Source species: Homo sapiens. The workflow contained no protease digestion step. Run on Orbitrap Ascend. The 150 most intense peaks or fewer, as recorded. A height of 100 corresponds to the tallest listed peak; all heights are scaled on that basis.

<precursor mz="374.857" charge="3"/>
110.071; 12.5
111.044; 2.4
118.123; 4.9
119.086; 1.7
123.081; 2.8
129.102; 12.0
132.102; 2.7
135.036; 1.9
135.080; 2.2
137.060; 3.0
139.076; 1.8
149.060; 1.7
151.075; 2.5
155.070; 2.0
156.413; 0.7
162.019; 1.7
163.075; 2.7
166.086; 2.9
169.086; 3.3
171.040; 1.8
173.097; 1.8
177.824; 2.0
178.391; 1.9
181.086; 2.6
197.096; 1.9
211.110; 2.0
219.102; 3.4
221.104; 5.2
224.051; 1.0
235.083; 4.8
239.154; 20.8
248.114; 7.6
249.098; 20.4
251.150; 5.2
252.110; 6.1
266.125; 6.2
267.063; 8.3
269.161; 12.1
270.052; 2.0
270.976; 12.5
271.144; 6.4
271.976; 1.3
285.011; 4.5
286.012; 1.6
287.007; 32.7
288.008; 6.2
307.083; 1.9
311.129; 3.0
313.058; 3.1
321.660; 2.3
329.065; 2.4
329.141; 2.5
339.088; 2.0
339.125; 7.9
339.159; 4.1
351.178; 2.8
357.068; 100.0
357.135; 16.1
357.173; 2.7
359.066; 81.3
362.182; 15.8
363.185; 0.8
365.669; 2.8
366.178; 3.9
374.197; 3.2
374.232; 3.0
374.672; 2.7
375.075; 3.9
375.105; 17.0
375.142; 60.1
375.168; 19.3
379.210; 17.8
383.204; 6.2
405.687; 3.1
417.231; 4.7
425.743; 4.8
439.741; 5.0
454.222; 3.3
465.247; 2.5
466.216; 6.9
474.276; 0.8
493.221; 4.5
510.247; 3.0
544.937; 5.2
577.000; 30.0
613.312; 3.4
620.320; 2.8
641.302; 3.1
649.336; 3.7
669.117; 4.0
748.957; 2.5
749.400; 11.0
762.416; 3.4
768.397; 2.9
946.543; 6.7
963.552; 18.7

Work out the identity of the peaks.
y1+: 132.102
y2+: 269.161
y3+: 383.204
y5+: 613.312
b2+: 266.125
b3+: 379.210
b4+: 510.247
y2-H2O+: 251.150
y3-NH3+: 366.178
y4-NH3+: 465.247
b2-H2O+: 248.114
b2-NH3+: 249.098
b3-NH3+: 362.182
b4-NH3+: 493.221
imm H: 110.071
b3-NH3+ 13C: 363.185

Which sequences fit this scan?
QHIMMVNHL
Match probability: 99%
Next best: none

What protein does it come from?
Eukaryotic translation initiation factor 4 gamma 3 (EIF4G3, O43432), residues 46 to 54.

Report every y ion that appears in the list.
y1, y2, y3 and y5.

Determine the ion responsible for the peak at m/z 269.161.
It is y2+ at m/z 269.161: the last 2 residues (HL), charge 1+.

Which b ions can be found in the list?
b2, b3 and b4.